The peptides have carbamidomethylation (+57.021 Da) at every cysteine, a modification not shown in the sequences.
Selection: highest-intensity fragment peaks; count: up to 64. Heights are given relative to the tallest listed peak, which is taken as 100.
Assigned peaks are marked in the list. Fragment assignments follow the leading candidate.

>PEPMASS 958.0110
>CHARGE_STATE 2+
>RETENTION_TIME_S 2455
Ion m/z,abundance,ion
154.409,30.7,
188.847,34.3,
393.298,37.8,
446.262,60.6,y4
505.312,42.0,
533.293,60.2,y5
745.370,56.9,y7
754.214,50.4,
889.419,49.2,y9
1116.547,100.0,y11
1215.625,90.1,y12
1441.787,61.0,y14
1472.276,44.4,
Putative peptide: (+42.01)-M(+15.99)KGVLLVNLGSPDSPTTK (0.85)
Formula: C83H143N21O28S
Precursor error: -3.0 ppm
Matched intensity: 67%
Backbone bonds with an ion: 7 of 17
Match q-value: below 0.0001
Protein's organism: Flavobacterium johnsoniae
Measured neutral mass: 1914.007 Da

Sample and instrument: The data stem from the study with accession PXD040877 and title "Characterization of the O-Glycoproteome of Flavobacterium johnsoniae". organism=Flavobacterium johnsoniae UW101. Digestion: trypsin. Instrument for these spectra: Orbitrap Fusion Lumos.